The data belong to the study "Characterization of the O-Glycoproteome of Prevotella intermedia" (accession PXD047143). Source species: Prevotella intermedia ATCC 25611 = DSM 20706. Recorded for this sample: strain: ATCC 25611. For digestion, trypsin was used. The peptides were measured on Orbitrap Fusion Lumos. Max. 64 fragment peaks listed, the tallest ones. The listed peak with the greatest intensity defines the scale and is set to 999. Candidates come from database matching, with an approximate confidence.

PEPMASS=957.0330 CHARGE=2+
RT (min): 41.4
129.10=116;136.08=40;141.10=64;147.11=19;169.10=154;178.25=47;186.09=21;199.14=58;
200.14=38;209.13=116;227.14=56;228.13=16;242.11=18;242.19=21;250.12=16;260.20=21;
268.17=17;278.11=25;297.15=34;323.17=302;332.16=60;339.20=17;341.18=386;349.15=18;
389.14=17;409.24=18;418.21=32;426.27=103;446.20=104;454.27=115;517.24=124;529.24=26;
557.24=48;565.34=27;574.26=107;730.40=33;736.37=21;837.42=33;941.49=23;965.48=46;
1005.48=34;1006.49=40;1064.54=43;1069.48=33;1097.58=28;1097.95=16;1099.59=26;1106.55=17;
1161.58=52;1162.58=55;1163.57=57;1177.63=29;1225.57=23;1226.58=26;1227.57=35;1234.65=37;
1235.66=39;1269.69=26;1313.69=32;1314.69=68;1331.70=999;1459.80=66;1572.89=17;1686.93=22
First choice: (+26.02)-VTNLKPGLVQTNFSNVR (fairly high, 90%)
Mods: an acetaldehyde adduct on the N-terminus | Calculated mass: 1912.0530 Da | Intensity explained: 63% | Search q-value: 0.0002 | Order taken from the database: V1-T2, N12-R17
Assigned peaks: 736.37: y(6), 837.42: y(7) +T, 965.48: y(8) +Q, 1064.54: y(9) +V, 1177.63: y(10) +L, 1234.65: y(11) +G, 1331.70: y(12) +P, 1459.80: y(13) +K, 730.40: y(13)(2+), 1572.89: y(14) +L, 1686.93: y(15) +N, 227.14: b(2) +(+26.02)-VT, 341.18: b(3) +N, 454.27: b(4) +L, 1313.69: y(12)-H2O, 1314.69: y(12)-NH3, 209.13: b(2)-H2O, 323.17: b(3)-H2O, 565.34: b(5)-NH3, 199.14: a(2), 426.27: a(4), 200.14: NL-CO internal, 228.13: NL internal, 242.19: LK internal, 268.17: PGL internal, 349.15: NFS internal, 1235.66: y(11)+i